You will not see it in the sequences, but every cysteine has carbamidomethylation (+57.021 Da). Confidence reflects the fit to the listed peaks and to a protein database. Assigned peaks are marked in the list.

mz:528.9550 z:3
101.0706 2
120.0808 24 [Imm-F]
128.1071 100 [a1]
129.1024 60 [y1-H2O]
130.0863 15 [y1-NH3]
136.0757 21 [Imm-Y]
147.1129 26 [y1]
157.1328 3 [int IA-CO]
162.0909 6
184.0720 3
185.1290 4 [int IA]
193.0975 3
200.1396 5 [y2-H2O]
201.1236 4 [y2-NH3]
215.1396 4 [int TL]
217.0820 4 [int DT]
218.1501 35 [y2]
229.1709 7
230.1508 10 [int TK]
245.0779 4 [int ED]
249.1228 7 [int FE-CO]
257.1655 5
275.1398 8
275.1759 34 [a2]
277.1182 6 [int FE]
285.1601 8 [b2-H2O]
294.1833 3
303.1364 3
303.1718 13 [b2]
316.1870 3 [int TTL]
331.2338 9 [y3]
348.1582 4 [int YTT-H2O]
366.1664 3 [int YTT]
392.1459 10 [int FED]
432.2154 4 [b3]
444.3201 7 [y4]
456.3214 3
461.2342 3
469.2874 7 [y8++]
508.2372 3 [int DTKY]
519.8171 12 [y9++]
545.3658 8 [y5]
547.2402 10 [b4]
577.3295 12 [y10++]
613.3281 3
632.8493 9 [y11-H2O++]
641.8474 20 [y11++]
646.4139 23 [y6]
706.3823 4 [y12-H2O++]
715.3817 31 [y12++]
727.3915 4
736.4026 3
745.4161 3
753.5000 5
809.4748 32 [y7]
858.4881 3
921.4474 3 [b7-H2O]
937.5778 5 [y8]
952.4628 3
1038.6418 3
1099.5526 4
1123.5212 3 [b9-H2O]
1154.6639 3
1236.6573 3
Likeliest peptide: (ac)-LFEDTKYTTLIAK (prob. 99%)
Modified residues: acetylation on the N-terminus
Elemental formula: C74H117N15O23
Calculated monoisotopic mass: 1583.8447 Da
Precursor error: -0.9 ppm
Share of listed intensity explained: 88%
From protein: Testin (TES, Q9UGI8)
Residues: 66-78

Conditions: The sample was prepared from Homo sapiens. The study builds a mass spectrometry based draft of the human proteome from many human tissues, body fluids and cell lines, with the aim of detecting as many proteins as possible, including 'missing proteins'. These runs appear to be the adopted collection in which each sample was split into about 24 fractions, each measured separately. Proteins were proteolysed with trypsin. Fragmentation | HCD.